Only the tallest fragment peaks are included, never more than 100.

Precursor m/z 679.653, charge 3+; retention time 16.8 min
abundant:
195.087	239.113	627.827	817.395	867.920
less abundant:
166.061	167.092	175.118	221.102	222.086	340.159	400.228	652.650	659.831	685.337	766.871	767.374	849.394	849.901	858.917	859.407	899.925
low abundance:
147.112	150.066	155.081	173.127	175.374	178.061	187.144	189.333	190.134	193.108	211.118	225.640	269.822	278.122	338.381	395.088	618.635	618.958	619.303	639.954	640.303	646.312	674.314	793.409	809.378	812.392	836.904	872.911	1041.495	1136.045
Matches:
#1 THTTYDM[Oxidation]ITQSGREPQR (high)
Theoretical neutral mass: 2035.9382 Da; Explained intensity: 59%
Peaks accounted for: y(1) = 175.118, a(2) = 211.118, b(2)-H2O = 221.102, b(2) = 239.113, b(3) = 340.159, y(3) = 400.228, y(11)-CH4SO 2+ = 627.827, y(11) 2+ = 659.831, y(7)-NH3 = 812.392, y(14)-CH4SO 2+ = 817.395, y(14) 2+ = 849.394, y(14) 2+ iso1 = 849.901, y(15)-CH4SO 2+ = 867.920, y(15) 2+ = 899.925, y(9)-NH3 = 1041.495

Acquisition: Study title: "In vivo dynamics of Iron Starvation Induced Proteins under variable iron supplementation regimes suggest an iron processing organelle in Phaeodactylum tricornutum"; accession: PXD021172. Sample organism: Phaeodactylum tricornutum. Sample details: material: cells. Proteolytic enzyme: trypsin. The instrument in this experiment was Q Exactive Plus.